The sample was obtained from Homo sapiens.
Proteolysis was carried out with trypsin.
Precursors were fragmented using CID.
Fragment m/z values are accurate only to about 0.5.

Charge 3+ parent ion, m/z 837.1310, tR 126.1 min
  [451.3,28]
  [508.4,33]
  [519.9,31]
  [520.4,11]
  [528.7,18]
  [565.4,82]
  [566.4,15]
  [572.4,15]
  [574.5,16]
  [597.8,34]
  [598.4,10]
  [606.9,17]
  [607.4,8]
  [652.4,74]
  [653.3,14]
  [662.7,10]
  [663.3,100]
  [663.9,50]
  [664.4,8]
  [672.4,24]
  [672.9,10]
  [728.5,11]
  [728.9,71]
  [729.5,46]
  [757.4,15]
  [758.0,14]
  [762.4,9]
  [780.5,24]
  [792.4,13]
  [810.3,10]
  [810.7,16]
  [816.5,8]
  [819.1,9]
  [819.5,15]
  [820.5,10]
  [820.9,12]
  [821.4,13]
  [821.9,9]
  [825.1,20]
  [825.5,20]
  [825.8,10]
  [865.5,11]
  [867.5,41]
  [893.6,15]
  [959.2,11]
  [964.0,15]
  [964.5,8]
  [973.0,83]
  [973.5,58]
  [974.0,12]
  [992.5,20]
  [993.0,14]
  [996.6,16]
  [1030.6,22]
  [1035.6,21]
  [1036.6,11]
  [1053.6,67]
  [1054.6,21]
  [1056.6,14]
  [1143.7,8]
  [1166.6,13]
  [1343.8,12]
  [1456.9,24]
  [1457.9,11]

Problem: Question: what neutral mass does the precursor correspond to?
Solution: In daltons, 2508.371, from (m/z − 1.00728) × 3.

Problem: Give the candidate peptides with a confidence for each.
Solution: (+304.21)-GVIFATYSSLIGESQSGGK(+304.21) - high

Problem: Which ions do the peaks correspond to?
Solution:
m/z 451.3: y1+
m/z 508.4: y2+
m/z 565.4: y3+
m/z 652.4: y4+
m/z 780.5: y5+
m/z 867.5: y6+
m/z 996.6: y7+
m/z 1053.6: y8+
m/z 1166.6: y9+
m/z 574.5: b3+
m/z 792.4: b5+
m/z 893.6: b6+
m/z 1056.6: b7+
m/z 1143.7: b8+
m/z 1343.8: b10+
m/z 672.4: b10++
m/z 1456.9: b11+
m/z 728.9: b11++
m/z 757.4: b12++
m/z 973.0: b16++
m/z 762.4: y5-H2O+
m/z 1035.6: y8-H2O+
m/z 606.9: b9-H2O++
m/z 663.3: b10-H2O++
m/z 964.0: b16-H2O++
m/z 992.5: b17-H2O++
m/z 865.5: b14++ or a6+
m/z 566.4: y3+ 13C
m/z 653.3: y4+ 13C
m/z 1054.6: y8+ 13C
m/z 1457.9: b11+ 13C

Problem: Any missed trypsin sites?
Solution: It has none.

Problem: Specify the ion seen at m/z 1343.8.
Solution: Peak m/z 1343.8 -> b10+: the first 10 residues (GVIFATYSSL), charge 1+.

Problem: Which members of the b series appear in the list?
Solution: b3, b5, b6, b7, b8, b10, b11, b12 and b16.

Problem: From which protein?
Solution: Protein strawberry notch homolog 1 (SBNO1, A3KN83), residues 395 to 413.